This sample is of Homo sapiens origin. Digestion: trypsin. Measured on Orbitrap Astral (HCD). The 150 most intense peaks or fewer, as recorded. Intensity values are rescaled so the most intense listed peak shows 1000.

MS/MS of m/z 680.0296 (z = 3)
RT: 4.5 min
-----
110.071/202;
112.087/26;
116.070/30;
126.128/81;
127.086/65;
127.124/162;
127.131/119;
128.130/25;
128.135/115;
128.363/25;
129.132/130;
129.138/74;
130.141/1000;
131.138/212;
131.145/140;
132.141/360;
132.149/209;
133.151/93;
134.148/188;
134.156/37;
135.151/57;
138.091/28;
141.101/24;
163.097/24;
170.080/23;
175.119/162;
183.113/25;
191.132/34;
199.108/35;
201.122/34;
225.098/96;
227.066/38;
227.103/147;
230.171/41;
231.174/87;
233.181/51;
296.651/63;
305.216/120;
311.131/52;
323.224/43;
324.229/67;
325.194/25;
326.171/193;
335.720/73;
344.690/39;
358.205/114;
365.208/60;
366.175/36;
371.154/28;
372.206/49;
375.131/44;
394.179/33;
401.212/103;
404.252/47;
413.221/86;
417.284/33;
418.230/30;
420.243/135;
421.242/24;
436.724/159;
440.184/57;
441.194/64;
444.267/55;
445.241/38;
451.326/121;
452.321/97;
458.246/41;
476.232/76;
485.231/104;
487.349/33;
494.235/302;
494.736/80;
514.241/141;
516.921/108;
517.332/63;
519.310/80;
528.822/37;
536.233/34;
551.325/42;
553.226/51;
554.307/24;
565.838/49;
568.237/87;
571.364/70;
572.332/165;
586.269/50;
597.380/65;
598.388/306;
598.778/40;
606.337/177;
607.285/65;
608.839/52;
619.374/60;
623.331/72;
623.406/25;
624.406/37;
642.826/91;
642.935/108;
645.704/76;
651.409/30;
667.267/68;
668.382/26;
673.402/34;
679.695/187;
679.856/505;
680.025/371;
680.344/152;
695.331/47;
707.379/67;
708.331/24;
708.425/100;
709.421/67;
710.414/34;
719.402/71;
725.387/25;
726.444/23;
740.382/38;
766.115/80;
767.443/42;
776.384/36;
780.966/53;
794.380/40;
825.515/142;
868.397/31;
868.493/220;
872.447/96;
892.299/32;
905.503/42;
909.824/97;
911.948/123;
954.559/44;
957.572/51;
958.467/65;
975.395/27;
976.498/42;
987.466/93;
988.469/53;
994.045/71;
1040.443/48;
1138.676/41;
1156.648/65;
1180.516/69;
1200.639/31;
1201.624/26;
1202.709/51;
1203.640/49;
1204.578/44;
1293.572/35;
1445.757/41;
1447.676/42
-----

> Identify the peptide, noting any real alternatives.
(tmtpro)-DVSHEDPEVQFK(tmtpro) (prob. 99%)

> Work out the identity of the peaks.
110.071 [Imm-H], 126.128 [reporter], 127.124 [reporter], 127.131 [reporter], 128.130 [reporter], 128.135 [reporter], 129.132 [reporter], 129.138 [reporter], 130.141 [reporter], 131.138 [reporter], 131.145 [reporter], 132.141 [reporter], 132.149 [reporter], 133.151 [reporter], 134.148 [reporter], 134.156 [reporter], 135.151 [reporter], 305.216 [cleaved tag], 326.171 [int. PEV], 372.206 [b4^2], 420.243 [b1], 421.242 [b1+i], 436.724 [b5^2], 441.194 [int. DPEV], 451.326 [y1], 485.231 [b6-H2O^2], 494.235 [b6^2], 494.736 [b6^2+i], 519.310 [b2], 598.388 [y2], 606.337 [b3], 607.285 [b8^2], 680.025 [precursor^3], 725.387 [b4-H2O], 726.444 [y3], 794.380 [b11^2], 825.515 [y4], 872.447 [b5], 954.559 [y5], 987.466 [b6], 988.469 [b6+i]

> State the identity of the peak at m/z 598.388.
m/z 598.388 is y2: the last 2 residues (FK), charge 1+.

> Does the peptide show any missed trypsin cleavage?
Missed sites: 0.

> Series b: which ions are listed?
b1, b2, b3, b4, b5, b6, b8 and b11.

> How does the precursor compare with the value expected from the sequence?
+0.3 ppm, based on a calculated m/z of 680.0294.